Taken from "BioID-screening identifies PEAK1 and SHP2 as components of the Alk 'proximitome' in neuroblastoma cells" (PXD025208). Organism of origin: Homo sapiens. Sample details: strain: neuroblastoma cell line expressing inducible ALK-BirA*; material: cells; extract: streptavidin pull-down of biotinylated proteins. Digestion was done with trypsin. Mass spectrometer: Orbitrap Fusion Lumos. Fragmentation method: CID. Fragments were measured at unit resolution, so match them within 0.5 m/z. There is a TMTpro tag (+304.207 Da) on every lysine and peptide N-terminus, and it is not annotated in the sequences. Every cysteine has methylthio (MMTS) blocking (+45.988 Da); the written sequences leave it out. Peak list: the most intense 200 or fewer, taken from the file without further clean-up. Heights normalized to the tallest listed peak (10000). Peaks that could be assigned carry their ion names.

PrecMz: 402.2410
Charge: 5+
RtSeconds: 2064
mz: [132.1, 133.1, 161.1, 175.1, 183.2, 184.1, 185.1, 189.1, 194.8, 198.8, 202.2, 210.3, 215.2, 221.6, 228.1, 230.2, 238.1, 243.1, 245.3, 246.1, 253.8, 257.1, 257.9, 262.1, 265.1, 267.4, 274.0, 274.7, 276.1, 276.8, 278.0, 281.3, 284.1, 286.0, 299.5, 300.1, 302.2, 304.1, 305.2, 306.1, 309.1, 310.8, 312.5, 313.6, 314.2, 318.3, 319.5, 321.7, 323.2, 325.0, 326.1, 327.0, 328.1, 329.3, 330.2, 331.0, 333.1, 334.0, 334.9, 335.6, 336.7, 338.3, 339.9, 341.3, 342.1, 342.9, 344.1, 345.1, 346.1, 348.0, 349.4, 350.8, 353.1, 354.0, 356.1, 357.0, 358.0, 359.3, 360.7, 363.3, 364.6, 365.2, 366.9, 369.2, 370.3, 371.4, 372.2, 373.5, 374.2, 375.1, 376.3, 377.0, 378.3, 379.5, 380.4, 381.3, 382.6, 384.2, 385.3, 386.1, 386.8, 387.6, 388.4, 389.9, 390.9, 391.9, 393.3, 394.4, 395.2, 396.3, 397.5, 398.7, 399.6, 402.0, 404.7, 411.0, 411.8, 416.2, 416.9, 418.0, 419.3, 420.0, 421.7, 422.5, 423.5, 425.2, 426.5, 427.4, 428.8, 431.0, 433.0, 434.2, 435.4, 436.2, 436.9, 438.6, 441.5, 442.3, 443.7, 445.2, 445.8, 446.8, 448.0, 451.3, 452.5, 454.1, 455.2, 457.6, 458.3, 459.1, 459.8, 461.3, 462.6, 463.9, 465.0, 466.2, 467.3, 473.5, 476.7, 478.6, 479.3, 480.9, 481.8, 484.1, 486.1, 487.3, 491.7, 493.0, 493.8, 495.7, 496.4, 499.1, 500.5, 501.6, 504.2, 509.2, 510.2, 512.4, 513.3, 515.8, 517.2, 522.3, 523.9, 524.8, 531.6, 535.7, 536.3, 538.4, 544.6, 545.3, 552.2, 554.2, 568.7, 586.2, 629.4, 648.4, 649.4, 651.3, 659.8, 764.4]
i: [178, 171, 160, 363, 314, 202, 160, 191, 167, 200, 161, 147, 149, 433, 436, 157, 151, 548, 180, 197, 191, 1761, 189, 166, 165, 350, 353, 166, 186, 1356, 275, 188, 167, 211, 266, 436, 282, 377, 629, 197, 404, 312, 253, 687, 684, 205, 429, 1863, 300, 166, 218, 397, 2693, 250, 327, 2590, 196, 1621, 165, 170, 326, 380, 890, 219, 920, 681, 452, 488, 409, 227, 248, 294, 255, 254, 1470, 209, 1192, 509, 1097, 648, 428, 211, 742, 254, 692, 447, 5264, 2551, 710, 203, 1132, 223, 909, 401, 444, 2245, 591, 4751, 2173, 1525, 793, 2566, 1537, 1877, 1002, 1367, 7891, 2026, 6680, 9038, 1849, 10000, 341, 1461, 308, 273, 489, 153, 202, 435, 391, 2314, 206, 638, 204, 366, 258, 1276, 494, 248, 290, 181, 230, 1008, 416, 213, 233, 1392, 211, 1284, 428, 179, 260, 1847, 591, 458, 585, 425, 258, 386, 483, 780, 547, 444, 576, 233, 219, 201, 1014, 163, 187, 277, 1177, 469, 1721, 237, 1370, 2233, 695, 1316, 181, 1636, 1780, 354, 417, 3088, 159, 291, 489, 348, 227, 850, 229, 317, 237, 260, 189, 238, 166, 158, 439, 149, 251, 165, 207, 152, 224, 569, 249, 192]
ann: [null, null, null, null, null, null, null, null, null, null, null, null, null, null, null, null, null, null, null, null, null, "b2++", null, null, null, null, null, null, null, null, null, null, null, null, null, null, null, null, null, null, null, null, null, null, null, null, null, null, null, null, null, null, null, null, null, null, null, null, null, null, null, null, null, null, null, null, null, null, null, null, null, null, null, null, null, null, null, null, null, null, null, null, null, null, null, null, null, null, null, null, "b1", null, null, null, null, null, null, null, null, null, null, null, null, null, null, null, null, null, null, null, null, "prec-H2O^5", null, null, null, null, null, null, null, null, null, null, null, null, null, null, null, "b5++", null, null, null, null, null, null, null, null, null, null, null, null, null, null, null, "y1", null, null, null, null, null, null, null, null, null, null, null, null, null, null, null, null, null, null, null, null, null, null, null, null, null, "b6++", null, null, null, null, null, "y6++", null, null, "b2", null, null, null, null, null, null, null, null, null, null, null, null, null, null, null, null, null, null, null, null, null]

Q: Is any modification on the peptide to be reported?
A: No.

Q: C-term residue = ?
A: Lysine (K)

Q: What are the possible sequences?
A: AHLVQHQSIHTK
Certainty: probable